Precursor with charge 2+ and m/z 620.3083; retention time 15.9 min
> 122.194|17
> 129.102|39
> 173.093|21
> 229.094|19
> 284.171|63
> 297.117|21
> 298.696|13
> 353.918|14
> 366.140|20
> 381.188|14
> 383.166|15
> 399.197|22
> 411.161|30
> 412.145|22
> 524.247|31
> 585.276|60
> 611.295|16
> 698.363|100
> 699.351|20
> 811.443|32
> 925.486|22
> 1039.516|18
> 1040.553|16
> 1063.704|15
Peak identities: {"y(2)": 284.171, "y(3)": 399.197, "y(4)": 585.276, "y(5)": 698.363, "y(6)": 811.443, "y(7)": 925.486, "y(1)-H2O": 129.102, "y(3)-H2O": 381.188, "b(3)-H2O": 297.117, "b(4)-H2O": 411.161, "b(4)-NH3": 412.145, "b(5)-H2O": 524.247, "a(2)": 173.093, "int(NN)": 229.094}
First choice: EANNIIWDHK (almost certain, 99%)
Elemental formula: C55H82N16O17
Monoisotopic mass: 1238.6044 Da
Error: -1.9 ppm
Intensity explained: 75%
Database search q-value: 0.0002
Protein's organism: Eubacterium maltosivorans

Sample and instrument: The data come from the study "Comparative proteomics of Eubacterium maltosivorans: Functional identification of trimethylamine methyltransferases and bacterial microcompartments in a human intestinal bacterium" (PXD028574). The biological material was derived from Eubacterium maltosivorans. Conditions of this sample: material: cells; medium: basal medium with 2.5 g/L peptone and 2.5 g/L yeast extract; time: late exponential phase. The digest was prepared with trypsin. Data were collected with HCD fragmentation on Orbitrap Exploris 480.